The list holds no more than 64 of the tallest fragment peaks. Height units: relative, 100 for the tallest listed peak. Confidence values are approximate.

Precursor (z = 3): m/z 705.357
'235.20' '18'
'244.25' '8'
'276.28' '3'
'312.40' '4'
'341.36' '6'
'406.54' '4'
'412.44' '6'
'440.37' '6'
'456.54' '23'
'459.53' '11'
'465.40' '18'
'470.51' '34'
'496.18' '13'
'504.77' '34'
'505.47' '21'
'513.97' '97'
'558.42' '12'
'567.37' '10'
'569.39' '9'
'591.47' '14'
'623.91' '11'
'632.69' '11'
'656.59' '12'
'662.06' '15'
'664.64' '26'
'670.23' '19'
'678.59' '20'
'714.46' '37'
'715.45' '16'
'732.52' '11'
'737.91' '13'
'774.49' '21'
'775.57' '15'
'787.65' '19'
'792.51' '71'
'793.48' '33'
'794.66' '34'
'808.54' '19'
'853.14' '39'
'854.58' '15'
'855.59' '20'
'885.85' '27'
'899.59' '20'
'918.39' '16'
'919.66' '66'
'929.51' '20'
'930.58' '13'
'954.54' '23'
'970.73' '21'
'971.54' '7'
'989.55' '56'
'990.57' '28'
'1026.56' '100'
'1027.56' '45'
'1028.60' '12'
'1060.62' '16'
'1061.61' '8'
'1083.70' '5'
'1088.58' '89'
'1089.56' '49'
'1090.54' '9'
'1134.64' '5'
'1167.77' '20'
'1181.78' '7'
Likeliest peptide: LRAEEDFGAVPHSFVFHR (confidence 99%)
Modified residues: none
Theoretical neutral mass: 2113.0494 Da
Cleavages seen: 10 of 17
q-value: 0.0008
Precursor neutral mass: 2113.049 Da
Peak assignments:
'235.20' '18' = none
'244.25' '8' = none
'276.28' '3' = none
'312.40' '4' = y2
'341.36' '6' = b3
'406.54' '4' = none
'412.44' '6' = none
'440.37' '6' = none
'456.54' '23' = none
'459.53' '11' = none
'465.40' '18' = y7^2
'470.51' '34' = none
'496.18' '13' = none
'504.77' '34' = none
'505.47' '21' = none
'513.97' '97' = y8^2
'558.42' '12' = y4
'567.37' '10' = none
'569.39' '9' = none
'591.47' '14' = none
'623.91' '11' = none
'632.69' '11' = none
'656.59' '12' = none
'662.06' '15' = b12^2
'664.64' '26' = none
'670.23' '19' = none
'678.59' '20' = none
'714.46' '37' = b6
'715.45' '16' = b6 iso1
'732.52' '11' = none
'737.91' '13' = none
'774.49' '21' = y6-H2O
'775.57' '15' = none
'787.65' '19' = none
'792.51' '71' = y6
'793.48' '33' = y6 iso1
'794.66' '34' = none
'808.54' '19' = none
'853.14' '39' = none
'854.58' '15' = none
'855.59' '20' = none
'885.85' '27' = none
'899.59' '20' = none
'918.39' '16' = b8
'919.66' '66' = none
'929.51' '20' = y7
'930.58' '13' = y7 iso1
'954.54' '23' = none
'970.73' '21' = b17^2
'971.54' '7' = none
'989.55' '56' = b9
'990.57' '28' = b9 iso1
'1026.56' '100' = y8
'1027.56' '45' = y8 iso1
'1028.60' '12' = none
'1060.62' '16' = none
'1061.61' '8' = none
'1083.70' '5' = none
'1088.58' '89' = b10
'1089.56' '49' = b10 iso1
'1090.54' '9' = none
'1134.64' '5' = none
'1167.77' '20' = none
'1181.78' '7' = none

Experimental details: The biological material was derived from Gallus gallus. enzyme=trypsin. The peptides were measured on LTQ Orbitrap Velos. MS2 resolution: low (0.5 m/z tolerance).